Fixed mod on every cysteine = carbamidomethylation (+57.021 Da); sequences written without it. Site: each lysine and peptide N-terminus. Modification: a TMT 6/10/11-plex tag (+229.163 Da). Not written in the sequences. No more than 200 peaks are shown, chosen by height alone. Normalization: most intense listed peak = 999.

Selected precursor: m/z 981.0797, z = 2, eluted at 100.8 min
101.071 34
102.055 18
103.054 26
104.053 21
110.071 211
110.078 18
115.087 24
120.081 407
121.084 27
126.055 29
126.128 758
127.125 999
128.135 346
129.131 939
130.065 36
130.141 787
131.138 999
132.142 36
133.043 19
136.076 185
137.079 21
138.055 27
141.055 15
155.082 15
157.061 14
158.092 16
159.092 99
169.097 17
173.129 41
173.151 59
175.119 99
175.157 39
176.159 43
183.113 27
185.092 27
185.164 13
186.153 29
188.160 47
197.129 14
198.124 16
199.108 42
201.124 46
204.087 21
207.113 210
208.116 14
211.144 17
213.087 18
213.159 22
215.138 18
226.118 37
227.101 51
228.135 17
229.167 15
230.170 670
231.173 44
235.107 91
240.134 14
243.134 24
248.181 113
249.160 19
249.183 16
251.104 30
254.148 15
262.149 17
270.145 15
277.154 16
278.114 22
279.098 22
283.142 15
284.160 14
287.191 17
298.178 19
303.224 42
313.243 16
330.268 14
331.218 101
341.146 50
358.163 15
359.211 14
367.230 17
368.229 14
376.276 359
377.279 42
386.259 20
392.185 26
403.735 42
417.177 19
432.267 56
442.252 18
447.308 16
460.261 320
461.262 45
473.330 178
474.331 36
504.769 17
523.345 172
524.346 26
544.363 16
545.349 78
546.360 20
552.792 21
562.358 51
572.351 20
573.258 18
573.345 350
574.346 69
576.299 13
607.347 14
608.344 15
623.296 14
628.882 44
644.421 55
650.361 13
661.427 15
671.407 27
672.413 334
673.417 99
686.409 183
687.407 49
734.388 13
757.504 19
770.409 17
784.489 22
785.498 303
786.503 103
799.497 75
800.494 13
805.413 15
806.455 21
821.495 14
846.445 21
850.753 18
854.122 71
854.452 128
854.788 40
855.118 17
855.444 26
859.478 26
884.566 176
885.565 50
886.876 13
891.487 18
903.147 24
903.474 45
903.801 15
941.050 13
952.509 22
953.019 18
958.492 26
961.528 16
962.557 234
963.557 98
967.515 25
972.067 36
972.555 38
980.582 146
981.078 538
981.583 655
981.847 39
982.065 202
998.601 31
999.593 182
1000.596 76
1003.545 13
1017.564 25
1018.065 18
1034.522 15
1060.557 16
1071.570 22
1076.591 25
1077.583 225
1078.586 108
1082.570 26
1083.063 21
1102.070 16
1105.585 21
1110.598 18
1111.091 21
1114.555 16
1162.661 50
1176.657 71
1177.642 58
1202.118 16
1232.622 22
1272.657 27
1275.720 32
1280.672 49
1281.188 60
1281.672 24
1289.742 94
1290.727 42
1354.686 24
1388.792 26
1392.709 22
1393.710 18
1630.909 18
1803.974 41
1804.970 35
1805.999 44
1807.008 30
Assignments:
- Imm-E, 102.055
- Imm-F, 120.081
- Imm-F iso1, 121.084
- reporter, 126.128
- reporter, 127.125
- reporter, 128.135
- reporter, 129.131
- reporter, 130.141
- reporter, 131.138
- reporter iso1, 132.142
- Imm-Y, 136.076
- Imm-Y iso1, 137.079
- internal LV-CO, 185.164
- internal LV, 213.159
- internal EL-CO, 215.138
- cleaved tag, 230.170
- cleaved tag iso1, 231.173
- internal EL, 243.134
- internal YI-CO, 249.160
- internal N[+0.9840]Y-CO, 251.104
- internal YI, 277.154
- internal N[+0.9840]Y, 279.098
- a1, 303.224
- b1, 331.218
- y1, 376.276
- y1 iso1, 377.279
- internal N[+0.9840]YI, 392.185
- a2, 432.267
- b2-H2O, 442.252
- b2, 460.261
- b2 iso1, 461.262
- y2, 523.345
- y2 iso1, 524.346
- a3, 545.349
- b3, 573.345
- b3 iso1, 574.346
- a4, 644.421
- b4, 672.413
- b4 iso1, 673.417
- y3, 686.409
- y3 iso1, 687.407
- a5, 757.504
- b5, 785.498
- b5 iso1, 786.503
- y4, 799.497
- y4 iso1, 800.494
- b6, 884.566
- b6 iso1, 885.565
- y5, 962.557
- y5 iso1, 963.557
- precursor-H2O(2+), 972.067
- precursor-NH3(2+), 972.555
- precursor(2+), 981.078
- precursor(2+) iso1, 981.583
- b7, 999.593
- b7 iso1, 1000.596
- y6-NH3, 1060.557
- y6, 1077.583
- y6 iso1, 1078.586
- b8, 1162.661
- y7, 1176.657
- y8, 1289.742
- y9, 1388.792
Proposed peptide: TELVLVN[+0.9840]YIYFK 99%
Modified residues: deamidation on N7
Chemical formula: C90[13C]8H151N15[15N]2O24
Theoretical neutral mass: 1960.1327 Da
Precursor error: +6.2 ppm
Matched intensity: 72%
Bonds covered: 11 of 11
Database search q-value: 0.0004

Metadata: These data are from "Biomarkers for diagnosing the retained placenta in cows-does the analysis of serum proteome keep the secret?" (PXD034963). Sample source (organism): Bos taurus. Proteolysis: trypsin. The mass spectrometer was Q Exactive.